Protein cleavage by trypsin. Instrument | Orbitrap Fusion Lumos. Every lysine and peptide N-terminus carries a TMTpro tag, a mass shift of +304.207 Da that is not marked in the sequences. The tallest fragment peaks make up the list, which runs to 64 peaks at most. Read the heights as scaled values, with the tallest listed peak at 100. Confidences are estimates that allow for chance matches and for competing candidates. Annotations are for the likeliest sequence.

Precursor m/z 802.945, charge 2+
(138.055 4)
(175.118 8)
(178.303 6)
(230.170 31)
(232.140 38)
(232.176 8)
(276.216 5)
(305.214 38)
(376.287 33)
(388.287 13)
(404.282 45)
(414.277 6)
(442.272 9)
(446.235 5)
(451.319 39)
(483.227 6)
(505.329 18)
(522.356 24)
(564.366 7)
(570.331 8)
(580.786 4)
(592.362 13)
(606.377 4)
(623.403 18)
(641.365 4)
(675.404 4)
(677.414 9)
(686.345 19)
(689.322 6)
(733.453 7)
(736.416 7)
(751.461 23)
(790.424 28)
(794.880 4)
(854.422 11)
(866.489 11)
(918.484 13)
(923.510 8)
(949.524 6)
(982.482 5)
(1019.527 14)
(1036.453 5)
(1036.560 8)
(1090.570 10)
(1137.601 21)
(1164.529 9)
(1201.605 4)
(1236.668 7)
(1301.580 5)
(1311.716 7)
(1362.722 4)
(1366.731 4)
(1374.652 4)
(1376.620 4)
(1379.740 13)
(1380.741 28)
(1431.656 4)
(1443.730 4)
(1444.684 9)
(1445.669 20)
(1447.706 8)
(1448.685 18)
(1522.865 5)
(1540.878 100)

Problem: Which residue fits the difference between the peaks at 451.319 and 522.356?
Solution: The match is alanine (A): gap 71.037, residue mass 71.037.

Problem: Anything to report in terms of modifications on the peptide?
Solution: Yes. What should be reported: oxidation on M4.

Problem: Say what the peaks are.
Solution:
y(1) 451.319
y(2) 522.356
y(3) 623.403
y(4) 751.461
y(5) 866.489
y(8) 1201.605
b(1) 404.282
b(2) 505.329
b(3) 592.362
b(5) 854.422
b(6) 982.482
y(3)-17 606.377
y(4)-18 733.453
y(6)-64 949.524
y(7)-64 1036.560
y(8)-64 1137.601
b(5)-64 790.424
b(6)-64 918.484
b(7)-64 1019.527
b(8)-64 1090.570
a(1) 376.287
a(3) 564.366
whole tag 305.214

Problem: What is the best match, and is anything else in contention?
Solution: VTSM[+15.9949]DQTAK
How sure: high, 99%

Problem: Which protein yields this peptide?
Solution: TEA domain family member 1 (Tead1, F6QIG2), residues 132 to 140.

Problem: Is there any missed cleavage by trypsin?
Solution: No site was missed.

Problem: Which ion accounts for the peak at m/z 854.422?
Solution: m/z 854.422 = b(5); the first 5 residues (VTSMD), charge 1+.